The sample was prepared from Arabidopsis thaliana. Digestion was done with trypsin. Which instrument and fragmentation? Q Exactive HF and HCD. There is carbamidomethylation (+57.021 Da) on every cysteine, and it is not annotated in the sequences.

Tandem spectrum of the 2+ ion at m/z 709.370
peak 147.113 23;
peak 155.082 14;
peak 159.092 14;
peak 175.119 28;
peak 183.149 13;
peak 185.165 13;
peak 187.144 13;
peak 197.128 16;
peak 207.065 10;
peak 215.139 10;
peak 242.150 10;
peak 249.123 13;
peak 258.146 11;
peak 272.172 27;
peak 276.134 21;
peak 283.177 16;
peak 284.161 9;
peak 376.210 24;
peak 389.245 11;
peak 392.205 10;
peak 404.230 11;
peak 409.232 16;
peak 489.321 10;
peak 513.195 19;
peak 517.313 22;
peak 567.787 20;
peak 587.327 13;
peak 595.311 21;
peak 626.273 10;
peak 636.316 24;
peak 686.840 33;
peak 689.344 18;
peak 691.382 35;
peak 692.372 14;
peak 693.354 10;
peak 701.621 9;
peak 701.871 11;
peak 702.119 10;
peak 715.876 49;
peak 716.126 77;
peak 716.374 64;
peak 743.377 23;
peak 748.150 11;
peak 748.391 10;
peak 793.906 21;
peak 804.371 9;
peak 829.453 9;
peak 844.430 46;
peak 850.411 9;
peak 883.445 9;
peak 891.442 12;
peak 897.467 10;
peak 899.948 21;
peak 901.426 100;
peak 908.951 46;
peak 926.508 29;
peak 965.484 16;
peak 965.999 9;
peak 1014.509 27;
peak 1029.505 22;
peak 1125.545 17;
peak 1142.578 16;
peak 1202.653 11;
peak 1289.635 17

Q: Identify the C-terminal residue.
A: K (lysine).

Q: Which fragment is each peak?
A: y1 +K (147.113); y6 (689.344); y7 +D (804.371); y8 +P (901.426); y9 +L (1014.509); y11 +FQ (1289.635); b3 +KFQ (404.230); b4 +L (517.313); b9 (1029.505); b10 +L (1142.578); b11^2 +E (636.316); y2-H2O (258.146); b10-NH3 (1125.545); a4 (489.321); int PDNAD (513.195); int PDNADL (626.273)

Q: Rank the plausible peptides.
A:
- KFQLPDNADLEK [99%]